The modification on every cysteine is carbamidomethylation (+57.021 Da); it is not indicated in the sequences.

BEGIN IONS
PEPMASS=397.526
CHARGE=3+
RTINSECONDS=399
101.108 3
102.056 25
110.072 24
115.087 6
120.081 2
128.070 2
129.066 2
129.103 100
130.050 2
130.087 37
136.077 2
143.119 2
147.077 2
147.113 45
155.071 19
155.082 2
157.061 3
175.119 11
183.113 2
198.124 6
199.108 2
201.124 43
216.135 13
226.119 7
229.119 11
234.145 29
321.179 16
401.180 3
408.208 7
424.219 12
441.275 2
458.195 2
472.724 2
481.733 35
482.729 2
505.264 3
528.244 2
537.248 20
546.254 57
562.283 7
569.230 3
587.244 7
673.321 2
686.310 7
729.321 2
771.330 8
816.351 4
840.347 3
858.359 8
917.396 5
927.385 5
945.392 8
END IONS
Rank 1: VEDREGPSSSK
Posterior probability: 0.99
Modifications: none
Elemental formula: C47H79N15O21
Calculated monoisotopic mass: 1189.5575 Da
Intensity explained: 75%
Backbone bonds with an ion: 9 of 10
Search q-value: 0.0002
Fragment assignments: 147.113 y1, 234.145 y2, 321.179 y3, 408.208 y4, 505.264 y5, 562.283 y6, 424.219 y8^2+, 481.733 y9^2+, 546.254 y10^2+, 229.119 b2, 686.310 b6, 129.103 y1-18, 130.087 y1-17, 216.135 y2-18, 673.321 y7-18, 472.724 y9-18^2+, 537.248 y10-18^2+, 201.124 a2, 155.082 internal-GP, 401.180 internal-EDR, 101.108 immonium K, 102.056 immonium E

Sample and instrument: Species sampled: Homo sapiens. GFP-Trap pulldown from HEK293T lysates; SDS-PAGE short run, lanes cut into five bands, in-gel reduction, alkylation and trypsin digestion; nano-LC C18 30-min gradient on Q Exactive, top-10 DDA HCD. The sample: strain: HEK293T; material: cell lysate; genotype: transient expression of GFP-TLNRD1; treatment: GFP-TLNRD1 bait; medium: DMEM with 10% fetal bovine serum; extract: GFP-Trap pulldown. The protease used was trypsin. Precursors were fragmented using HCD; instrument: Orbitrap Fusion Lumos.